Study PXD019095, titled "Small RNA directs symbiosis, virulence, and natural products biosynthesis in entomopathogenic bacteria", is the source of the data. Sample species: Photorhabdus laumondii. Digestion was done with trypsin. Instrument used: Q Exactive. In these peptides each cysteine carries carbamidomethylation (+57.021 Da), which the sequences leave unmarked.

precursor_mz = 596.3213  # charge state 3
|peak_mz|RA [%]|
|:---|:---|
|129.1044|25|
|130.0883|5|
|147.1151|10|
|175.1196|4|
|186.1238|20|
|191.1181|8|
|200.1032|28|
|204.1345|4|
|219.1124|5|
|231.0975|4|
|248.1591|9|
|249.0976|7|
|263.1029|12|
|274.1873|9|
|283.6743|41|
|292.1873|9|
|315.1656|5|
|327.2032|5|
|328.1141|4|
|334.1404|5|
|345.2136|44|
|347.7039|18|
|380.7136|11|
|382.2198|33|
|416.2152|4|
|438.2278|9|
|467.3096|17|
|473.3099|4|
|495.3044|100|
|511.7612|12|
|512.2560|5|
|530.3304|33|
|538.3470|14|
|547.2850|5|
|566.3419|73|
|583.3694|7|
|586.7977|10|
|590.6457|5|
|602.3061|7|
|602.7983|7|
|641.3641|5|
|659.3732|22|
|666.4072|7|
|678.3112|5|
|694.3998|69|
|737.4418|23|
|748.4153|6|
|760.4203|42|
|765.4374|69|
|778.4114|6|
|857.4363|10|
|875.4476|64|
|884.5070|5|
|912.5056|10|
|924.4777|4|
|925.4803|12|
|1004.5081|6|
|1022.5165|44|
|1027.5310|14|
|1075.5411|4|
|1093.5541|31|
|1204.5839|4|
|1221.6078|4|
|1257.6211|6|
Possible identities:
* RGPAIAQAFDTEGKPTK, probability 0.99
Error: +2.6 ppm
Source protein: Glycine--tRNA ligase beta subunit (glyS, Q7MB99)
Species: Photorhabdus laumondii
Measured neutral mass: 1785.942 Da
Annotated peaks: 129.10 (y1-H2O+), 130.09 (y1-NH3+), 147.12 (y1+), 186.12 (GK internal), 191.12 (AF-CO internal), 200.10 (AQ internal), 219.11 (AF internal), 231.10 (TE internal), 248.16 (y2+), 263.10 (FD internal), 283.67 (b6++), 315.17 (EGK internal), 327.20 (y3-H2O+), 334.14 (AFD internal), 345.21 (y3+), 347.70 (b7++), 380.71 (y7++), 382.22 (b4+), 416.22 (TEGK internal), 438.23 (y8++), 467.31 (a5+), 473.31 (y4+), 495.30 (b5+), 511.76 (y9++), 512.26 (y9++ 13C), 530.33 (y5+), 538.35 (a6+), 547.29 (y10++), 566.34 (b6+), 590.65 (precursor-NH3+++), 602.31 (y11-H2O++), 602.80 (y11-NH3++), 641.36 (y6-H2O+), 659.37 (y6+), 666.41 (a7+), 694.40 (b7+), 737.44 (a8+), 748.42 (b8-NH3+), 760.42 (y7+), 765.44 (b8+), 778.41 (y15-H2O++), 857.44 (y8-H2O+), 875.45 (y8+), 884.51 (a9+), 912.51 (b9+), 1004.51 (y9-H2O+), 1022.52 (y9+), 1027.53 (b10+), 1075.54 (y10-H2O+), 1093.55 (y10+), 1204.58 (y11-NH3+), 1221.61 (y11+), 1257.62 (b12+)